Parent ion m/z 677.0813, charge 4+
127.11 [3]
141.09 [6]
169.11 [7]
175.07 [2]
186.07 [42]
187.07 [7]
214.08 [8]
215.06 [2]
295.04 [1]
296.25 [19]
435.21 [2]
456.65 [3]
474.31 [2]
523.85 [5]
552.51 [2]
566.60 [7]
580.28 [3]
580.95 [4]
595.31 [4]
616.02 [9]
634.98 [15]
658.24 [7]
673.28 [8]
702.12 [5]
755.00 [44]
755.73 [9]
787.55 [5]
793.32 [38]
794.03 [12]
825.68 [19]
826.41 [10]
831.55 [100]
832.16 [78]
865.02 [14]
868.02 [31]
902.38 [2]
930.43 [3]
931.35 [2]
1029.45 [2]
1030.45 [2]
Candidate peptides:
1) NVDDGTSDRQYSHALVAGIDRYPR (confident)
Modifications: none | Calculated mass: 2704.2954 Da | Bonds covered: 13 of 23 | Measured neutral mass: 2704.296 Da | Residues the ladder does not order: N1-V2, G5-T6, R9-S12, V16-D20, Y22-P23
Ions assigned:
- 175.07: y(1)
- 435.21: y(3)
- 296.25: y(4)^2+
- 523.85: y(9)^2+
- 580.28: y(10)^2+
- 616.02: y(11)^2+
- 456.65: y(12)^3+
- 634.98: y(16)^3+
- 673.28: y(17)^3+
- 702.12: y(18)^3+
- 755.00: y(20)^3+
- 793.32: y(21)^3+
- 831.55: y(22)^3+
- 214.08: b(2)
- 930.43: y(8)-NH3
- 186.07: a(2)
- 931.35: y(8)-NH3 13C

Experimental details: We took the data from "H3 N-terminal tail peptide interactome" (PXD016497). Species of origin: Xenopus laevis. Experimental condition: material: egg extract; extract: biotinylated H3.3 N-terminal tail peptide pull-down, streptavidin beads. The protease here was trypsin. Spectra from Orbitrap Fusion, fragmentation method HCD. MS2 resolution: low (0.5 m/z tolerance).